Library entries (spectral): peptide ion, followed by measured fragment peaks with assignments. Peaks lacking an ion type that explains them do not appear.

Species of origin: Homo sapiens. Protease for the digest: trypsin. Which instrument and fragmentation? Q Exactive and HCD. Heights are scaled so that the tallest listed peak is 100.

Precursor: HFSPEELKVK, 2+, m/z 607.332
[110.07, 100%] "imm H"
[120.08, 4%] "imm F"
[129.10, 62%] "y1-H2O"
[130.09, 7%] "y1-NH3"
[147.11, 15%] "y1"
[227.10, 3%] "internal-PE"
[228.17, 4%] "y2-H2O"
[242.19, 5%] "internal-LK"
[246.18, 19%] "y2"
[257.14, 60%] "a2"
[285.13, 82%] "b2"
[354.16, 4%] "b3-H2O"
[356.14, 9%] "internal-PEE"
[372.17, 14%] "b3"
[374.28, 9%] "y3"
[421.75, 3%] "y7(2+)"
[443.18, 11%] "internal-SPEE"
[469.23, 8%] "internal-PEEL"
[487.36, 8%] "y4"
[525.27, 4%] "b9-H2O(2+)"
[534.28, 10%] "b9(2+)"
[597.32, 8%] "internal-PEELK"
[598.26, 4%] "b5"
[598.33, 14%] "p-H2O(2+)"
[616.40, 5%] "y5"
[696.39, 7%] "internal-PEELKV"
[709.29, 4%] "b6-H2O"
[727.30, 18%] "b6"
[812.39, 6%] "a7"
[822.38, 7%] "b7-H2O"
[840.39, 30%] "b7"
[842.50, 28%] "y7"
[911.52, 5%] "y8-H2O"
[929.53, 66%] "y8"
[968.48, 12%] "b8"
[1049.54, 3%] "b9-H2O"
[1058.59, 3%] "y9-H2O"
[1067.55, 2%] "b9"
[1076.60, 38%] "y9"
Estimated probability: 0.99

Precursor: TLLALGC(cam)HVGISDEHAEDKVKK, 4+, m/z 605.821
[110.07, 12%] "imm H"
[129.10, 19%] "y1-H2O"
[130.09, 6%] "y1-NH3"
[147.11, 10%] "y1"
[157.13, 10%] "internal-LA-CO"
[185.13, 11%] "internal-LA"
[187.14, 100%] "a2"
[215.14, 36%] "b2"
[237.13, 4%] "internal-HV"
[242.15, 10%] "internal-ALG"
[275.21, 7%] "y2"
[328.22, 6%] "b3"
[355.12, 3%] "internal-GC(cam)H"
[399.26, 3%] "b4"
[454.19, 3%] "internal-GC(cam)HV"
[477.77, 5%] "y8(2+)"
[502.37, 5%] "y4"
[533.29, 4%] "y9-H2O(2+)"
[542.29, 8%] "y9(2+)"
[636.98, 8%] "y17(3+)"
[637.31, 10%] "y17(3+)+i"
[643.32, 3%] "y11(2+)"
[674.67, 12%] "y18(3+)"
[698.35, 15%] "y19(3+)"
[728.37, 12%] "y13(2+)"
[736.05, 19%] "y20(3+)"
[746.44, 4%] "y6"
[777.91, 7%] "y14(2+)"
[817.48, 9%] "y7"
[846.44, 7%] "y15(2+)"
[954.54, 3%] "y8"
[954.96, 9%] "y17(2+)"
[1011.51, 4%] "y18(2+)"
[1455.74, 2%] "y13"
Estimated probability: 0.99